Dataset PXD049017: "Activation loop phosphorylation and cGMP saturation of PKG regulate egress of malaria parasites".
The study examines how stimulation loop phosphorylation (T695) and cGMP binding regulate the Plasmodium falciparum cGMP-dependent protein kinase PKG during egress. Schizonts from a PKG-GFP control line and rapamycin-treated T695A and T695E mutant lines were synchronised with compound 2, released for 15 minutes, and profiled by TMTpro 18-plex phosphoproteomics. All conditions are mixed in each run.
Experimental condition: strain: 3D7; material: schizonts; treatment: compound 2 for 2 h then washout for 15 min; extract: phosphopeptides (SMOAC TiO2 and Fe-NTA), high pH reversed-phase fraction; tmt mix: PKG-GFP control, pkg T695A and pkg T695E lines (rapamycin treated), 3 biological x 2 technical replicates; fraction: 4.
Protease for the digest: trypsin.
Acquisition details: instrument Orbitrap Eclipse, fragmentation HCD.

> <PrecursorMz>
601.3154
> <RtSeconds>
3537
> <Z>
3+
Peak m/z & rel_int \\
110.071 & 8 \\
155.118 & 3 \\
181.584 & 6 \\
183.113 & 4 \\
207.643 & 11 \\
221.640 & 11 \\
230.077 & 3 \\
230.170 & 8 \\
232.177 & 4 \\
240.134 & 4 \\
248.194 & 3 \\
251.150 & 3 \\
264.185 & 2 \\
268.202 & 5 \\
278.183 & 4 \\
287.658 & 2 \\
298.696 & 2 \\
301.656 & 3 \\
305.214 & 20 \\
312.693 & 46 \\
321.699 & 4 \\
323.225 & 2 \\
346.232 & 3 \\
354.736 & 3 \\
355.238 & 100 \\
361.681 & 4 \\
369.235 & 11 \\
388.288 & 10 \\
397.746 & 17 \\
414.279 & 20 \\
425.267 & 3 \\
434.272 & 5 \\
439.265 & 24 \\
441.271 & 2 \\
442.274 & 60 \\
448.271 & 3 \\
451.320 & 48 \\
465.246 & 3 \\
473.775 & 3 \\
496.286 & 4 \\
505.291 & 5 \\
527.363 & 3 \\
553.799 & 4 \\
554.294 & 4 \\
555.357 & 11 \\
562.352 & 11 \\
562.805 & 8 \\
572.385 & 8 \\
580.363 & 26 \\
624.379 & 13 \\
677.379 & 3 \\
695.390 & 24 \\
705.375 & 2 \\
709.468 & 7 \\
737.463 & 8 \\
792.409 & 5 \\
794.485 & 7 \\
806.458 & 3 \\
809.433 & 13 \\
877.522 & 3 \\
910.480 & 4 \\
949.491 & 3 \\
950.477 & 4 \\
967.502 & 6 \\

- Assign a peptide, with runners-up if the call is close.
  (tmtpro)-HLS(ph)LGTNDEK(tmtpro)
Match confidence: firm, 99%

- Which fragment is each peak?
  b1 442.274, y1 451.320, b3-H3PO4++ 312.693, y2 580.363, y3 695.390, tag ion 305.214, a1 414.279, b5-H3PO4++ 397.746, y4 809.433, b3-H3PO4 624.379, b1++ 221.640, b2 555.357, y2-H2O 562.352, b4-H3PO4++ 369.235, imm H 110.071, b4-H3PO4 737.463, b8-H3PO4++ 562.805, b5-H3PO4 794.485, y6 967.502, b7-H3PO4++ 505.291, y4-NH3 792.409, y5 910.480, b2++ 278.183, b3++ 361.681, y6-NH3 950.477, y3-H2O 677.379, b6-H3PO4++ 448.271, int(ND) 230.077, a2 527.363, y6-H2O 949.491

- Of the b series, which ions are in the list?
  b1, b2 and b3.

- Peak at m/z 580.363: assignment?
  You are looking at y2 at m/z 580.363, which corresponds to the last 2 residues (EK), charge 1+.

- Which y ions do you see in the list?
  y1, y2, y3, y4, y5 and y6.

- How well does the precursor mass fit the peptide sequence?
  The calculated value is m/z 601.3162, and the resulting error is -1.4 ppm.